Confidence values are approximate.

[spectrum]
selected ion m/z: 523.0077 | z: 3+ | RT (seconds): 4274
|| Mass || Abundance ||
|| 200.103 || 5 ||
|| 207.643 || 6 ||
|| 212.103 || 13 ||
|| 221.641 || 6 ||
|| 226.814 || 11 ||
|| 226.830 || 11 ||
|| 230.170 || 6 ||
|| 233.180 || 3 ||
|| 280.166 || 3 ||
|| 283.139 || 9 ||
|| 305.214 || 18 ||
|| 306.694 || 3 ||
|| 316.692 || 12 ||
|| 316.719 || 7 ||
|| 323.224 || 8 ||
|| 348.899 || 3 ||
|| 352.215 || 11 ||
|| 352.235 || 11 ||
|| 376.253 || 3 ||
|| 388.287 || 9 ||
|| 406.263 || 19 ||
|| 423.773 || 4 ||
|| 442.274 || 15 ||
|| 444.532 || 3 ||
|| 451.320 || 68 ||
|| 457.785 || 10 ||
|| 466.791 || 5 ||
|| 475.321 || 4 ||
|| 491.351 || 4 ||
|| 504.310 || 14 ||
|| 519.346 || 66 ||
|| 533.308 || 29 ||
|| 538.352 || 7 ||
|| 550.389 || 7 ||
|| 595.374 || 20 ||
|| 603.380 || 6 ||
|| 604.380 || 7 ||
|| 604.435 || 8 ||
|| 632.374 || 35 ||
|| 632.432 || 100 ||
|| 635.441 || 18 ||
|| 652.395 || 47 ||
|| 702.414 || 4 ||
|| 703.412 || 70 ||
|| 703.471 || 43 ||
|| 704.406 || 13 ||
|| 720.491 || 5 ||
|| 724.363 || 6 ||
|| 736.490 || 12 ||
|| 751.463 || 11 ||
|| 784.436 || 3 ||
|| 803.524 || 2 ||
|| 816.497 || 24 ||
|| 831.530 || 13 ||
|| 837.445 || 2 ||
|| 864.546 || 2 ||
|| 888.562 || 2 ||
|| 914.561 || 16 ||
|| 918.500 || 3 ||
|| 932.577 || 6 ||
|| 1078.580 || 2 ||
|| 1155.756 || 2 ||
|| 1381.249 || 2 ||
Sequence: [TMTpro]-TLLAQTIAK[TMTpro] (prob. 99%)
PTMs: a TMTpro tag on the N-terminus and a TMTpro tag on K9; Calculated mass: 1566.0002 Da; Precursor error: +0.7 ppm; Matched intensity: 45%; Cleavages seen: 7 of 8; Species: Bdellovibrio bacteriovorus; Order not fixed by the main ion series: I7-A8
Annotated peaks:
632.43	b3+
451.32	y1+
519.35	b2+
703.47	b4+
406.26	b1+
635.44	y3+
305.21	tag ion
914.56	b6-H2O+
831.53	b5+
736.49	y4+
604.44	a3+
932.58	b6+
200.10	int AQ
423.77	y5-H2O++
491.35	a2+
864.55	y5+

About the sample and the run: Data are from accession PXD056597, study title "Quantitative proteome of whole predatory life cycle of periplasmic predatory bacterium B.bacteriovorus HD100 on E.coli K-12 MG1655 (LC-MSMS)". The sample material stems from Bdellovibrio bacteriovorus HD100. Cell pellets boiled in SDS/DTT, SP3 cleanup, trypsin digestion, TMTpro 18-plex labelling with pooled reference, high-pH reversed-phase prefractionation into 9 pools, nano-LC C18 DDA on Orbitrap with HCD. Enzymatic digestion was performed using trypsin. Run on Orbitrap Fusion Lumos.